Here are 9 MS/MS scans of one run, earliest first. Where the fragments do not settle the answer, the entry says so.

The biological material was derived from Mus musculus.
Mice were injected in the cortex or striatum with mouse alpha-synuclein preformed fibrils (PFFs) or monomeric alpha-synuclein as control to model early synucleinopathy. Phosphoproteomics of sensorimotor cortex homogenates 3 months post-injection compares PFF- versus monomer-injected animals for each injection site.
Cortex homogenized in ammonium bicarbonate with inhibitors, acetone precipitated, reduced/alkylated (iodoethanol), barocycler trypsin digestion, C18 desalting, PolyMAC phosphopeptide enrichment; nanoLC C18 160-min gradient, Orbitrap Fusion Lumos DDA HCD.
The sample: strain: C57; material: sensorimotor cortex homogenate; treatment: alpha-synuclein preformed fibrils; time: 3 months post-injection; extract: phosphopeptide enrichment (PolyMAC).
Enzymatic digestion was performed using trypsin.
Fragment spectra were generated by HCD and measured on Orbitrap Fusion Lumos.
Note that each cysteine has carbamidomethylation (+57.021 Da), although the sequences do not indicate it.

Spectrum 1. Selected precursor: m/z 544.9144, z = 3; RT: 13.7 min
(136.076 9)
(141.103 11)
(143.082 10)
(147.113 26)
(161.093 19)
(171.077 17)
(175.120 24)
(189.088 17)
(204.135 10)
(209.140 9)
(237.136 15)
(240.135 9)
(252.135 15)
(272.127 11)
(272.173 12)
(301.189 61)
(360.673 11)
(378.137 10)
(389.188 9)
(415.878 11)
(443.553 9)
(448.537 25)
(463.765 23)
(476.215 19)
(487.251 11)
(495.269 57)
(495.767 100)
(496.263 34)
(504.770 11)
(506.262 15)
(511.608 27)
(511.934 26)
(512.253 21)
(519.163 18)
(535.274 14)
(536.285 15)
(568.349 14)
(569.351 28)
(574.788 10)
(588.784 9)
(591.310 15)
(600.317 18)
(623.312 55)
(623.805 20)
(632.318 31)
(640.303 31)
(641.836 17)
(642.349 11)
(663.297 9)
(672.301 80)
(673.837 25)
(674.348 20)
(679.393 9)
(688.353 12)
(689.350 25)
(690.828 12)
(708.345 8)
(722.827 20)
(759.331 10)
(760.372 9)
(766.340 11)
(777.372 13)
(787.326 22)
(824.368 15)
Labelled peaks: 147.113 y1 | 824.368 y8 | 672.301 y12(2+) | 448.537 y12(3+) | 722.827 y13(2+) | 766.340 y14(2+) | 189.088 b2 | 760.372 y8-64 | 574.788 y11-98(2+) | 623.312 y12-98(2+) | 640.303 y12-64(2+) | 663.297 y12-18(2+) | 673.837 y13-98(2+) | 690.828 y13-64(2+) | 171.077 b2-18 | 272.127 b3-18 | 161.093 a2 | 512.253 precursor-98(3+)
Ranked matches:
- TSTPVRS[Phospho]PGGSTM[Oxidation]MK | about even, 50%
- TSTPVRS[Phospho]PGGSTMM[Oxidation]K | about even, 50%
Same sequence; the site is what is uncertain.
From protein: Paralemmin-1 (Palm, Q9Z0P4); Organism: Mus musculus

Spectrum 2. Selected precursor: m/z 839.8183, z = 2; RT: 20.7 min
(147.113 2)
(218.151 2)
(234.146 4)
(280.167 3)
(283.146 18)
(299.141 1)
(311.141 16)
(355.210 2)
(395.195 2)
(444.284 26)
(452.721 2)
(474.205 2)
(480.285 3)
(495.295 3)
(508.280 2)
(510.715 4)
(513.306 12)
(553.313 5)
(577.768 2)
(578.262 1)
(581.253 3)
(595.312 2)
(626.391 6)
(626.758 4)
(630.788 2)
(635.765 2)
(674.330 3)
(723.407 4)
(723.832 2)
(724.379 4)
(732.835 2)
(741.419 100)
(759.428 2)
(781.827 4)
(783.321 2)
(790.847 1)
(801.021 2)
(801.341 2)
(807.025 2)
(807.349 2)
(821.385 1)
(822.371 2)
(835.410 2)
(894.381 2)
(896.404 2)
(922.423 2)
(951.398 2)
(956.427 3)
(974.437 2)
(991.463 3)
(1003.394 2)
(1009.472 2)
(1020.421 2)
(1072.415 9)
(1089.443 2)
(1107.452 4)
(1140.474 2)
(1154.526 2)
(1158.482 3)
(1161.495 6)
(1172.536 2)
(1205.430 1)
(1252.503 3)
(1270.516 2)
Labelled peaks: 147.113 y1 | 218.151 y2 | 355.210 y3 | 553.313 y5 | 807.349 y7 | 894.381 y8 | 951.398 y9 | 1205.430 y11 | 311.141 b2 | 474.205 b3 | 1020.421 y10-98 | 510.715 y10-98(2+) | 1107.452 y11-98 | 1270.516 y12-98 | 635.765 y12-98(2+) | 283.146 a2
Ranked matches:
- FYYSS[Phospho]GSSS[Phospho]PTHAK | more likely than not, 70%
- FYYSS[Phospho]GSS[Phospho]SPTHAK | less likely, 20%
Same sequence; the site is what is uncertain.
From protein: Claudin-11 (Cldn11, Q60771); Organism: Mus musculus

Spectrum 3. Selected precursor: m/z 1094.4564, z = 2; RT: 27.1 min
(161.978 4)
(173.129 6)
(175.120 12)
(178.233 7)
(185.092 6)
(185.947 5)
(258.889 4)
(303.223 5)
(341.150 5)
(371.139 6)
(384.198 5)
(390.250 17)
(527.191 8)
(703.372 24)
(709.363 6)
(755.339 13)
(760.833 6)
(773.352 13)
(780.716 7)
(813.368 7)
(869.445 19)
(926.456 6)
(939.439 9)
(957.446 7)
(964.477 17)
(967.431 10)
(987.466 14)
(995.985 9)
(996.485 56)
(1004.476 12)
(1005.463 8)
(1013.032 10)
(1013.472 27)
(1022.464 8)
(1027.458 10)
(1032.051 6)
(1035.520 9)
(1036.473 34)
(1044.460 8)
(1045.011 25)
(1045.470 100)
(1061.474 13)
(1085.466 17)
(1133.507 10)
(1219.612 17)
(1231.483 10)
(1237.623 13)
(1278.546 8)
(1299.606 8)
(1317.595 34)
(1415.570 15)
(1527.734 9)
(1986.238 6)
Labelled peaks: 175.120 y1 | 390.250 y3 | 703.372 y6 | 967.431 y8 | 1231.483 y10 | 1415.570 y12 | 813.368 y14(2+) | 773.352 b8 | 957.446 b10 | 869.445 y8-98 | 1133.507 y10-98 | 1317.595 y12-98 | 1527.734 y14-98 | 371.139 b4-18 | 755.339 b8-18 | 939.439 b10-18 | 1036.473 b11-18 | 1045.470 precursor-98(2+) | 1085.466 precursor-18(2+) | 185.092 internal PS
Ranked matches:
- M[Oxidation]GPSSSPIPSPS[Phospho]PS[Phospho]PTDSKR | highly likely, 90%
Calculated monoisotopic mass: 2186.8956 Da; From protein: Protein kinase C gamma type (Prkcg, P63318); Organism: Mus musculus; Order not fixed by the main ion series: M1-S6, P7-I8, P9-S10, P11-S12, P13-S14, P15-D17, S18-K19

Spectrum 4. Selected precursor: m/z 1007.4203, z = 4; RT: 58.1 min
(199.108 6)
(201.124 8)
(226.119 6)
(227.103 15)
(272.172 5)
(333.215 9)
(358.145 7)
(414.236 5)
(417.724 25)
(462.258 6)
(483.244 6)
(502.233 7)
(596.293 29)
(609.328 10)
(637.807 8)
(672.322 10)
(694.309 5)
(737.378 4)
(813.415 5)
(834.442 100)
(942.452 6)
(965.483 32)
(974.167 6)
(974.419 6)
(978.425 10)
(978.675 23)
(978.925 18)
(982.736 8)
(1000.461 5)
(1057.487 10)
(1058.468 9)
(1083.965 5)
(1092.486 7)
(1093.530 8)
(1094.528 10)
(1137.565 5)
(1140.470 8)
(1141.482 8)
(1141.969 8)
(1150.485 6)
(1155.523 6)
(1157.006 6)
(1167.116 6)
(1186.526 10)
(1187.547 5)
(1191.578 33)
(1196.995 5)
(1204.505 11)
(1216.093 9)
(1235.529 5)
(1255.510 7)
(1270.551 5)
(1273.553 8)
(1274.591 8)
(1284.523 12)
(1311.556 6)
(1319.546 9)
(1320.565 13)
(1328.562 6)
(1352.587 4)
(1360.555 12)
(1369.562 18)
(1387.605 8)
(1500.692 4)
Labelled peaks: 333.215 y3 | 462.258 y4 | 609.328 y5 | 834.442 y7 | 417.724 y7(2+) | 965.483 y8 | 483.244 y8(2+) | 1094.528 y9 | 1191.578 y10 | 596.293 y10(2+) | 414.236 b4 | 813.415 b8 | 942.452 b9 | 1057.487 b10 | 1186.526 b11 | 1273.553 b12 | 1387.605 b14 | 694.309 b14(2+) | 1500.692 b15 | 1140.470 b21(2+) | 1204.505 b23(2+) | 1284.523 b24(2+) | 637.807 y11-98(2+) | 1150.485 y20-98(2+) | 1328.562 y24-98(2+) | 199.108 b4-17(2+) | 1155.523 b23-98(2+) | 1235.529 b24-98(2+) | 1369.562 b26-98(2+) | 201.124 a2 | 226.119 internal PQ | 227.103 internal PE | 358.145 internal PEM | 502.233 internal PQFE
Ranked matches:
- DLKGPSSQEDESGGLEDS[Phospho]PDRGACST[Phospho]PEMPQFESVK | highly likely, 90%
- DLKGPSSQEDESGGLEDS[Phospho]PDRGACS[Phospho]TPEMPQFESVK | less likely, 10%
Same sequence; the site is what is uncertain.
Calculated monoisotopic mass: 4025.6221 Da; From protein: Band 4.1-like protein 1 (Epb41l1, Q9Z2H5); Organism: Mus musculus; Order not fixed by the main ion series: D1-G4, P5-Q8, E16-R21, G22-A23, S25-T26, P30-Q31, S34-K36

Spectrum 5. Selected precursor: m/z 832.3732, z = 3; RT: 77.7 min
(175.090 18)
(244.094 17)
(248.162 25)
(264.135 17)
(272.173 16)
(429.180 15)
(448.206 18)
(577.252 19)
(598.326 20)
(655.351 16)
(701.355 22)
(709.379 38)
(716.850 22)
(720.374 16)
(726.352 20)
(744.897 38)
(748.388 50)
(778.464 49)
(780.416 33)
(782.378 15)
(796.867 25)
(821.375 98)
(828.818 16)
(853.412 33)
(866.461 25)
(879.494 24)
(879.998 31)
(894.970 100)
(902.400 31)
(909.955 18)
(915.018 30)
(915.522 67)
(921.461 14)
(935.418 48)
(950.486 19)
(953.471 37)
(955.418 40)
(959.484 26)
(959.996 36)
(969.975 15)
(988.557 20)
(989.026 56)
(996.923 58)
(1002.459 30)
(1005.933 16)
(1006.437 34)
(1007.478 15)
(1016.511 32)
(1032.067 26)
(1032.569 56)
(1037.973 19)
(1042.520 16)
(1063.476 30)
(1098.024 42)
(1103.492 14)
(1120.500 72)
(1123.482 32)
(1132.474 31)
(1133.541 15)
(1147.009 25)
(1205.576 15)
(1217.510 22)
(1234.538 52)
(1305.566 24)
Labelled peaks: 902.400 y14(2+) | 1002.459 y16(2+) | 1037.973 y17(2+) | 1103.492 y18(2+) | 1147.009 y19(2+) | 796.867 y13-98(2+) | 853.412 y14-98(2+) | 909.955 y15-98(2+) | 953.471 y16-98(2+) | 1098.024 y19-98(2+) | 175.090 a2
Ranked matches:
- AMSMASILTNTM[Oxidation]EELEES[Phospho]RQK | highly likely, 85%
Calculated monoisotopic mass: 2494.0791 Da; From protein: Sodium channel protein type 2 subunit alpha (Scn2a, B1AWN6); Organism: Mus musculus; Order not fixed by the main ion series: A1-M2, S6-I7, L8-K21

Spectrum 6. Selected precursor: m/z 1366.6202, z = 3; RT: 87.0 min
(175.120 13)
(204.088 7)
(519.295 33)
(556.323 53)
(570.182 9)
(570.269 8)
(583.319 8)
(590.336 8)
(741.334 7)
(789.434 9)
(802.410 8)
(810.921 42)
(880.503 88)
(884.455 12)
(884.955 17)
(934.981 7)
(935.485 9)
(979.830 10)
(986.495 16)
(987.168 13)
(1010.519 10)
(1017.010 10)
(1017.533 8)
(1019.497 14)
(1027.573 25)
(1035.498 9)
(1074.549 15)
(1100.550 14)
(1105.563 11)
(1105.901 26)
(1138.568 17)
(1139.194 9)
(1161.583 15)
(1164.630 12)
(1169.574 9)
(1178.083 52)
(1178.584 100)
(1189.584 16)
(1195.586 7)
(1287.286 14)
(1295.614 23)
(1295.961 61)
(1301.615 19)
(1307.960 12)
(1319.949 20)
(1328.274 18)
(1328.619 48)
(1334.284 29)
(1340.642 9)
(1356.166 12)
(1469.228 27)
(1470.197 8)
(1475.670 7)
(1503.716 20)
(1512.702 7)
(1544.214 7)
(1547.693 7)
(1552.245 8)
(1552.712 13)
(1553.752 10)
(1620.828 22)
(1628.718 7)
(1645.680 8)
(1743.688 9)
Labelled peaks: 175.120 y1 | 556.323 y6 | 880.503 y9 | 1027.573 y10 | 1164.630 y11 | 1620.828 y17 | 810.921 y17(2+) | 884.455 y18(2+) | 934.981 y19(2+) | 1178.083 y23(2+) | 1552.245 y29(2+) | 1743.688 b14 | 802.410 y17-17(2+) | 1169.574 y23-17(2+) | 884.955 y18(2+) 13C | 935.485 y19(2+) 13C | 1178.584 y23(2+) 13C
Ranked matches:
- [Acetyl]-MDETS[Phospho]PLVS[Phospho]PERAQPPEYTFPSGSGAHFPQVPGGAVR | more likely than not, 75%
- [Acetyl]-MDET[Phospho]SPLVS[Phospho]PERAQPPEYTFPSGSGAHFPQVPGGAVR | less likely, 10%
Same sequence; the site is what is uncertain.
From protein: Phosphatidylinositol 4-kinase type 2-alpha (Pi4k2a, Q2TBE6); Organism: Mus musculus

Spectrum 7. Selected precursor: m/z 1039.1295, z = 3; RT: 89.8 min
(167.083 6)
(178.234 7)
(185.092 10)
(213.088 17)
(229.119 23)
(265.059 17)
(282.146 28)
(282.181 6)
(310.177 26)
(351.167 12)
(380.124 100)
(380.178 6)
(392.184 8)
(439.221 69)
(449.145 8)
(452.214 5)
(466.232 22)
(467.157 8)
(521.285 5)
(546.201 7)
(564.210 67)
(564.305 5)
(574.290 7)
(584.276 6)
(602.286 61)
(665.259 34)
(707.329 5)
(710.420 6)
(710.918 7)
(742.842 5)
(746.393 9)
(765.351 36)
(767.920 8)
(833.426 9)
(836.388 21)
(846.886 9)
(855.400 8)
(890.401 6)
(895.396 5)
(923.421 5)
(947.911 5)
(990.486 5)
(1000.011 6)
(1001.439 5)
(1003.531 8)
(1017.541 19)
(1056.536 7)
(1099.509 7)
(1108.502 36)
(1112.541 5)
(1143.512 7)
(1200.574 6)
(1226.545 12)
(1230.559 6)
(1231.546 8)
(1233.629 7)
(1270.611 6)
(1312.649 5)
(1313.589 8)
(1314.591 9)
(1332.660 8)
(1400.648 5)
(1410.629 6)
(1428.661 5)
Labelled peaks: 380.124 y3 | 467.157 y4 | 564.210 y5 | 665.259 y6 | 310.177 b3 | 439.221 b4 | 602.286 b5 | 765.351 b6 | 836.388 b7 | 923.421 b8 | 1108.502 b10 | 185.092 y2-98 | 265.059 y2-18 | 282.146 y3-98 | 449.145 y4-18 | 466.232 y5-98 | 546.201 y5-18 | 742.842 y14-98(2+) | 855.400 y17-98(2+) | 584.276 b5-18 | 282.181 a3 | 574.290 a5 | 229.119 internal VE | 392.184 internal VEY
Ranked matches:
- [Gln->pyro-Glu]-QVVEYYASQGISPGAPRPST[Phospho]PAMTPSPS[Phospho]P | about even, 60%
- [Gln->pyro-Glu]-QVVEYYASQGISPGAPRPS[Phospho]TPAMTPSPS[Phospho]P | less likely, 25%
- [Gln->pyro-Glu]-QVVEYYASQGIS[Phospho]PGAPRPSTPAMTPSPS[Phospho]P | less likely, 10%
Same sequence; the site is what is uncertain.
From protein: Copine-6 (Cpne6, Q9Z140); Organism: Mus musculus

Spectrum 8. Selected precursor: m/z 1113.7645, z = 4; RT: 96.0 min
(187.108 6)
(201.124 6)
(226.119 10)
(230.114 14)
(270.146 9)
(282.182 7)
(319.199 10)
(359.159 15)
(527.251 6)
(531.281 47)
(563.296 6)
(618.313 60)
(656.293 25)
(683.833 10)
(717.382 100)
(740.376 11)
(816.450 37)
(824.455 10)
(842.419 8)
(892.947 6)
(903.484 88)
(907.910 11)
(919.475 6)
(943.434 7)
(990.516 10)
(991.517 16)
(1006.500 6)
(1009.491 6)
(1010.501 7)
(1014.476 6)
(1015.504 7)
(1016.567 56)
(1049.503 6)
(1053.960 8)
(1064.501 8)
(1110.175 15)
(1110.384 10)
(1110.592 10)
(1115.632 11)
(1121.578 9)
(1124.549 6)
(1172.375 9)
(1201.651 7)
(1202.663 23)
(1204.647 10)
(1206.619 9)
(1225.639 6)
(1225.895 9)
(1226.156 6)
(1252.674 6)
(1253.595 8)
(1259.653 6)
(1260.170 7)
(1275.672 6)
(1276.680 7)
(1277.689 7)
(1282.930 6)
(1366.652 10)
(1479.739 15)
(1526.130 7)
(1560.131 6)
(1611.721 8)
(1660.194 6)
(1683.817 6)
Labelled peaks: 319.199 y3 | 531.281 y5 | 618.313 y6 | 717.382 y7 | 816.450 y8 | 903.484 y9 | 1016.567 y10 | 1115.632 y11 | 1202.663 y12 | 230.114 b2 | 359.159 b3 | 527.251 b5 | 656.293 b6 | 1009.491 b9 | 1366.652 b12 | 683.833 b12(2+) | 1479.739 b13 | 740.376 b13(2+) | 1683.817 b15 | 842.419 b15(2+) | 892.947 b16(2+) | 1014.476 b18(2+) | 201.124 y2-17 | 1560.131 b27-18(2+) | 1660.194 b29-18(2+) | 187.108 internal SV | 226.119 internal PQ | 1010.501 b9 13C
Ranked matches:
- TQEPAEPQKDELLGFTDQS[Phospho]FS[Phospho]PEDAESLSVLSVVSPDTAK | about even, 40%
- TQEPAEPQKDELLGFTDQSFS[Phospho]PEDAES[Phospho]LSVLSVVSPDTAK | less likely, 35%
- TQEPAEPQKDELLGFTDQS[Phospho]FSPEDAES[Phospho]LSVLSVVSPDTAK | less likely, 10%
Same sequence; the site is what is uncertain.
From protein: Microtubule-associated protein 1A (Map1a, Q9QYR6); Organism: Mus musculus

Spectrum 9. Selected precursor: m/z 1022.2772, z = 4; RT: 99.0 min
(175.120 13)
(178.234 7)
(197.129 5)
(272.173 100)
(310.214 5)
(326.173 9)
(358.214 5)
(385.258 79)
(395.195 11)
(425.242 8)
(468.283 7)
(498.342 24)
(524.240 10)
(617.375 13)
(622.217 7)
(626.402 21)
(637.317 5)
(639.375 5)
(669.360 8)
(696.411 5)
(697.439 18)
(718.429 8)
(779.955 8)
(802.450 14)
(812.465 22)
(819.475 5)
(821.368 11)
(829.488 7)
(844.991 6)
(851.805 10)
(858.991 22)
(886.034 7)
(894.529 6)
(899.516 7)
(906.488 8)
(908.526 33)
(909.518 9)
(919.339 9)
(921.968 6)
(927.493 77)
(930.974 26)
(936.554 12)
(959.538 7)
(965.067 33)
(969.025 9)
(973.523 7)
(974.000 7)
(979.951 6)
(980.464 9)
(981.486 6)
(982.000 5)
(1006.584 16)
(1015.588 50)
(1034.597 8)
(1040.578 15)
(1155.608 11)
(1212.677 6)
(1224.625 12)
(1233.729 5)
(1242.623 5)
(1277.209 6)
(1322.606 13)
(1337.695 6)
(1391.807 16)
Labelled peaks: 175.120 y1 | 272.173 y2 | 385.258 y3 | 498.342 y4 | 626.402 y5 | 697.439 y6 | 812.465 y7 | 927.493 y8 | 1040.578 y9 | 1155.608 y10 | 1322.606 y11 | 468.283 b5 | 718.429 b7 | 819.475 b8 | 1034.597 b10 | 1391.807 b13 | 696.411 b13(2+) | 802.450 b15(2+) | 858.991 b16(2+) | 908.526 b17(2+) | 965.067 b18(2+) | 1015.588 b19(2+) | 1224.625 y11-98 | 669.360 y12-98(2+) | 899.516 b17-18(2+) | 1006.584 b19-18(2+) | 1212.677 b23-98(2+) | 1277.209 b24-98(2+) | 197.129 internal PV | 310.214 internal PVL | 326.173 internal LPD | 358.214 internal PFL | 425.242 internal PDIV | 622.217 internal PLS[Phospho]DE | 639.375 internal PDIVLT
Ranked matches:
- SAPVLIHTSKPFLPDIVLTPLS[Phospho]DELS[Phospho]DIDDAQILPR | about even, 55%
- SAPVLIHTSKPFLPDIVLT[Phospho]PLSDELS[Phospho]DIDDAQILPR | about even, 45%
Same sequence; the site is what is uncertain.
From protein: Garnl1 protein (Ralgapa1, B7ZNA3); Organism: Mus musculus